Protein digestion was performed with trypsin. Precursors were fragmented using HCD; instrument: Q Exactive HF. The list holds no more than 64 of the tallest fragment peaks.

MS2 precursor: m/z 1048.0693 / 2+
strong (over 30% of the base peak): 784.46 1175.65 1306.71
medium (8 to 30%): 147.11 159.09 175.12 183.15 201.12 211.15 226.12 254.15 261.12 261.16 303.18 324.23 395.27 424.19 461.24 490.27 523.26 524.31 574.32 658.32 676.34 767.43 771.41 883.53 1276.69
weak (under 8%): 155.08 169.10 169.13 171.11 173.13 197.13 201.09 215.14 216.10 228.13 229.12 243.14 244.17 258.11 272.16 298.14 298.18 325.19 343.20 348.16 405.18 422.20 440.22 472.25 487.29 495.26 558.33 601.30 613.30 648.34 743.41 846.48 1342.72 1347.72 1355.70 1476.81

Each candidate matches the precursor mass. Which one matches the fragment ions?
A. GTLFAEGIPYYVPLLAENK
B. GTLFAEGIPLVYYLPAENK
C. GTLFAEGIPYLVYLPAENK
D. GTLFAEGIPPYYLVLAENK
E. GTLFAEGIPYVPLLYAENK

Option A.

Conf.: 98%
Peak annotations:
y1+	147.11
int(VP-CO)	169.13
int(GI)	171.11
int(IP-CO)	183.15
int(VP)	197.13
int(AE)	201.09
int(IP)	211.15
int(TL)	215.14
a3+	244.17
b3-H2O+	254.15
int(AEG)	258.11
int(PY)	261.12
y2+	261.16
b3+	272.16
int(PLL)	324.23
int(FAE)	348.16
int(PLLA)	395.27
int(FAEG)	405.18
int(PYY)	424.19
y4+	461.24
b5-H2O+	472.25
b5+	490.27
int(PYYV)	523.26
int(PLLAE)	524.31
y5+	574.32
b6-H2O+	601.30
a7+	648.34
b7-H2O+	658.32
b7+	676.34
y7-NH3+	767.43
b8-H2O+	771.41
y7+	784.46
y8+	883.53
y11+	1306.71
y13+	1476.81